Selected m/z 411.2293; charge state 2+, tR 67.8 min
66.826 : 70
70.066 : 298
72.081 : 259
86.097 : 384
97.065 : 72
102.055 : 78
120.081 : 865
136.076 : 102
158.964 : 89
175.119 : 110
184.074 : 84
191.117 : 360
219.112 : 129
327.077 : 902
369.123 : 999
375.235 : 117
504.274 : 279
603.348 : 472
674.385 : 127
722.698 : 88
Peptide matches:
1. FAVEVTR, 99%
Monoisotopic mass: 820.4443 Da; Precursor error: -0.3 ppm; Share of listed intensity explained: 48%; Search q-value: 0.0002; Protein: tRNA acetyltransferase TAN1 (TAN1, P53072); Location: 199-205; Protein's organism: Saccharomyces cerevisiae; Residues the ladder does not order: V5-T6
Fragment matches:
66.826 : 70 unknown
70.066 : 298 unknown
72.081 : 259 imm. V
86.097 : 384 unknown
97.065 : 72 unknown
102.055 : 78 imm. E
120.081 : 865 imm. F
136.076 : 102 unknown
158.964 : 89 unknown
175.119 : 110 y1
184.074 : 84 unknown
191.117 : 360 a2
219.112 : 129 b2
327.077 : 902 unknown
369.123 : 999 unknown
375.235 : 117 y3
504.274 : 279 y4
603.348 : 472 y5
674.385 : 127 y6
722.698 : 88 unknown

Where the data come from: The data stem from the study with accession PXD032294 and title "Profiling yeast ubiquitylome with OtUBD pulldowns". Biological source: Saccharomyces cerevisiae. Experimental condition: material: whole cell lysate, affinity pulldown eluate; medium: YPD; time: mid-exponential phase. The protein sample was treated with trypsin for digestion. These spectra were measured on Q Exactive.